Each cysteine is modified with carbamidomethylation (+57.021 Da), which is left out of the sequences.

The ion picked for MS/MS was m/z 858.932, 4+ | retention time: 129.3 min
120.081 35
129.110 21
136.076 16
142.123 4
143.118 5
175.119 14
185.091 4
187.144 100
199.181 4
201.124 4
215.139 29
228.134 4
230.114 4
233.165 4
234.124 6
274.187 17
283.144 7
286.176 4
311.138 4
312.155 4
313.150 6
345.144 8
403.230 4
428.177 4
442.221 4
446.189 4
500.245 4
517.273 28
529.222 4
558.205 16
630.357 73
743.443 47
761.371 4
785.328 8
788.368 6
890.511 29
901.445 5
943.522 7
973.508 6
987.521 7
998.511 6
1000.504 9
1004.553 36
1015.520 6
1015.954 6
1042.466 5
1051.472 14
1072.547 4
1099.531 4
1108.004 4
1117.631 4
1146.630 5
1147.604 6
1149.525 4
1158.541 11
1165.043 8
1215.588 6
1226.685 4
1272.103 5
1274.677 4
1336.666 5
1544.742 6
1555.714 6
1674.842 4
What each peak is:
ion	m/z
a2	187.144
y5	630.357
y6	743.443
y8	1004.553
imm F	120.081
y7	890.511
b2	215.139
y4	517.273
y2	274.187
PSEED internal	558.205
y1	175.119
b22²⁺	1158.541
y8-NH3	987.521
y23²⁺	1336.666
b24²⁺	1272.103
VT internal	201.124
AGT internal	230.114
b3	286.176
b22-H2O²⁺	1149.525
y3	403.230
y14	1674.842
b8	761.371
IN internal	228.134
y4-NH3	500.245
y9	1117.631
PS internal	185.091
Top candidate: TIAGTTDTPTDVTHHPIPSEEDINFILNEVR [high]
Elemental formula: C149H234N40O53 | Monoisotopic mass: 3431.6845 Da | Share of listed intensity explained: 68% | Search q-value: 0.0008 | From protein: Glycerol-3-phosphate dehydrogenase, mitochondrial (GPD2, P43304) | Cleavage: one end was not made by the enzyme

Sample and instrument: Species sampled: Homo sapiens. Experimental condition: material: brain tissue, entorhinal cortex; clinical group: Alzheimer's disease (Braak stage III-IV); extract: NAS-d3 chemical acetylation, unenriched peptides (global proteome and acetylome). The sample was digested using trypsin. The measurements used Q Exactive HF as the mass spectrometer and HCD for fragmentation.